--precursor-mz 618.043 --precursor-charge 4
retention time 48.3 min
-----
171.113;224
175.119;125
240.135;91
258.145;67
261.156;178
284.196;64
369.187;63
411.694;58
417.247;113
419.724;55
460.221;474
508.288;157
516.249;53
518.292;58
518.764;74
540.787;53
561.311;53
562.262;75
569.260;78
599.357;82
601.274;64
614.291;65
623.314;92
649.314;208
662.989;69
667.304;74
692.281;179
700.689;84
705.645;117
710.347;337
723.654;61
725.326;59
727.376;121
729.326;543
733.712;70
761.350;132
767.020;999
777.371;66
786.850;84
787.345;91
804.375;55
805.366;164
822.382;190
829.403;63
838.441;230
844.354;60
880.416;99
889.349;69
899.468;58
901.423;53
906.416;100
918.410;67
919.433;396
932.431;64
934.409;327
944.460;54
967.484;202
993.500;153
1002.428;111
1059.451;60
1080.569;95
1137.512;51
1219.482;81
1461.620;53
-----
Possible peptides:
- GILADRGVDC[+57.0215]DGC[+57.0215]LEKSDYVAR - secure, 99%
Chemical formula: C101H165N31O37S2 | Calculated mass: 2468.1424 Da | Share of listed intensity explained: 47% | Bond coverage: 14 of 21 | Protein: Mesencephalic astrocyte-derived neurotrophic factor homolog (Esi_0099_0090, D8LUC3) | Protein positions: 92-113 | Species: Ectocarpus siliculosus | Precursor neutral mass: 2468.143 Da
Fragment matches: 171.113 -> b2, 175.119 -> y1, 240.135 -> internal EK-H2O, 258.145 -> internal EK, 284.196 -> b3, 419.724 -> y7++, 508.288 -> y4, 540.787 -> y9++, 623.314 -> y5, 649.314 -> y11++, 667.304 -> y17+++, 705.645 -> y18+++, 710.347 -> y6, 729.326 -> y19+++, 767.020 -> y20+++, 786.850 -> y13++, 787.345 -> y13++ 13C, 838.441 -> y7, 844.354 -> y14++, 880.416 -> b16++, 967.484 -> y8, 1080.569 -> y9

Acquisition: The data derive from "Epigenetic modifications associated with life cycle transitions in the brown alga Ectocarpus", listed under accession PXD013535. Sampled organism(s): Ectocarpus siliculosus. Sample conditions: strain: Ec32; material: histones from isolated nuclei; extract: acid-extracted histones, SDS-PAGE gel band, protease digest. Enzyme: trypsin. Instrument: Q Exactive HF-X (fragmentation by HCD).